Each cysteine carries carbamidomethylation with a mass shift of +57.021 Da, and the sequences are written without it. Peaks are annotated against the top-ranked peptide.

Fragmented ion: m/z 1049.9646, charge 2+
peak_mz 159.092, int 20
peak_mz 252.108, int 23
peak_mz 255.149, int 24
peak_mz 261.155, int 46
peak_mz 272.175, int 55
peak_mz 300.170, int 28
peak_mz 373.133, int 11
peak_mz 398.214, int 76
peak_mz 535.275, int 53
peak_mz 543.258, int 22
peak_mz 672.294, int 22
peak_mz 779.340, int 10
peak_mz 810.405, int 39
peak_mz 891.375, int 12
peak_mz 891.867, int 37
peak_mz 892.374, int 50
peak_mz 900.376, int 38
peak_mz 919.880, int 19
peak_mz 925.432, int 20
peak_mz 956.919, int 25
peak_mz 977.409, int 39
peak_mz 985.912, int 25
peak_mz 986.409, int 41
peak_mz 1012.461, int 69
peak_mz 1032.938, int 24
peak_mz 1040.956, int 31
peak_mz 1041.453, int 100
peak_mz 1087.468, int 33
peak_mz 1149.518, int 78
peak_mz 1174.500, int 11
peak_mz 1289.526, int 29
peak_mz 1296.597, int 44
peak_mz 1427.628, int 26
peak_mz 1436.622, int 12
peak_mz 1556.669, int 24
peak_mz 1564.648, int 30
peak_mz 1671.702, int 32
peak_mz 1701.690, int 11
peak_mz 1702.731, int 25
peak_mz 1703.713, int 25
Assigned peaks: 159.092 -> W immonium | 252.108 -> int HN | 261.155 -> y2 | 272.175 -> a2 | 300.170 -> b2 | 373.133 -> int QDE | 398.214 -> y3 | 535.275 -> y4 | 543.258 -> b4 | 672.294 -> b5 | 810.405 -> y6 | 891.375 -> y14-H2O(2+) | 891.867 -> y14-NH3(2+) | 892.374 -> y14-NH3(2+) 13C | 900.376 -> y14(2+) | 919.880 -> b14(2+) | 925.432 -> y7 | 956.919 -> y15(2+) | 1012.461 -> y8 | 1040.956 -> parent-H2O(2+) | 1041.453 -> parent-NH3(2+) | 1087.468 -> b8 | 1149.518 -> y9 | 1174.500 -> b9 | 1289.526 -> b10 | 1296.597 -> y10 | 1427.628 -> y11 | 1556.669 -> y12 | 1564.648 -> b12 | 1671.702 -> y13 | 1701.690 -> b13
Assignment: WLQDEMFHSDFQHHNK
Estimated confidence: very strong, 99%
Modifications: none
Chemical formula: C94H127N27O27S
Calculated mass: 2097.9115 Da
Intensity explained: 83%
Bonds covered: 13 of 15
From protein: Cytoskeleton-associated protein 5 (CKAP5, Q14008)
Protein positions: 1207-1222
Residues whose order the peaks leave open: F11-Q12, N15-K16

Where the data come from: The biological source of the sample is Homo sapiens. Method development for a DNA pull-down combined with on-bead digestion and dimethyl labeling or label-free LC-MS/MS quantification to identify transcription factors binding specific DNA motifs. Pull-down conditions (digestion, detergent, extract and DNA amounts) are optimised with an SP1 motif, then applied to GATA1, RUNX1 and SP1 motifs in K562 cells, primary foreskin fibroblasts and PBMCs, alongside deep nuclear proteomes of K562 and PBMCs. Recorded for this sample: material: peripheral blood mononuclear cell nuclear extract; treatment: none (nuclear proteome); extract: nuclear extract, FASP digest; method: label-free, SAX fractionation; fraction: SAX pH 5. enzyme=trypsin. The fragmentation method was HCD.